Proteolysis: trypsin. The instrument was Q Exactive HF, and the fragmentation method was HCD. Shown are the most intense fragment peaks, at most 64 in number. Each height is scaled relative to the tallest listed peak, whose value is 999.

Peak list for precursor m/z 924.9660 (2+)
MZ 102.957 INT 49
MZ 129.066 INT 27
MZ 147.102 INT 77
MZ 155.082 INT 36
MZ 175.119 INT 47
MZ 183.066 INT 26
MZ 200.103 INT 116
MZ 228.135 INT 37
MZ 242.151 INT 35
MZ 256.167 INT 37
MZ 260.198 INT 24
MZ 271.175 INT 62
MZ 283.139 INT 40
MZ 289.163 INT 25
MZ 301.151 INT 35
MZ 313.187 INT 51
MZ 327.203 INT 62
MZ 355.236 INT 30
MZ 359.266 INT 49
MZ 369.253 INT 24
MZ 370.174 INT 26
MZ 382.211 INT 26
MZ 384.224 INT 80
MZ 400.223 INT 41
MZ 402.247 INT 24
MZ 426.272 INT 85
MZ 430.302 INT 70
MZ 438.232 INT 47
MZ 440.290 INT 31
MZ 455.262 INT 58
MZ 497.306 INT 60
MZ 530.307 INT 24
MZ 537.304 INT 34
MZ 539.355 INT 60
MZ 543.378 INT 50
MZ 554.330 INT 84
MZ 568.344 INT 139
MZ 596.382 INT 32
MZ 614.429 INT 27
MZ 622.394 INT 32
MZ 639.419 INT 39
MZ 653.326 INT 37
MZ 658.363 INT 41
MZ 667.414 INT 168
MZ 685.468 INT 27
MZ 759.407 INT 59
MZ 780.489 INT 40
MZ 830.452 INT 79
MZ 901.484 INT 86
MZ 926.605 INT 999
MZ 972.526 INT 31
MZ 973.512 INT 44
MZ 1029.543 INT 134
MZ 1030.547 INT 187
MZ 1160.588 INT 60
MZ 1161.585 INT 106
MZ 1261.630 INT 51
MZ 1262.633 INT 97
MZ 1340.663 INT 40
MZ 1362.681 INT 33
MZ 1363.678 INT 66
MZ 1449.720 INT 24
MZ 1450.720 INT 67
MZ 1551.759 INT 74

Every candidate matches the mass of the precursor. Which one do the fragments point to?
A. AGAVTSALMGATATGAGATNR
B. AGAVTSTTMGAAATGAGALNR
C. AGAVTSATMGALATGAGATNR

B

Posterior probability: 95%
Fragment ions:
  175.12 y_1
  289.16 y_2
  402.25 y_3
  530.31 y_5
  658.36 y_7
  759.41 y_8
  830.45 y_9
  901.48 y_10
  972.53 y_11
  1029.54 y_12
  1160.59 y_13
  1261.63 y_14
  1362.68 y_15
  1449.72 y_16
  129.07 b_2
  200.10 b_3
  400.22 b_5
  382.21 b_5-H2O
  228.14 GAV internal
  242.15 GAL internal
  301.15 AATG internal
  313.19 AGAL internal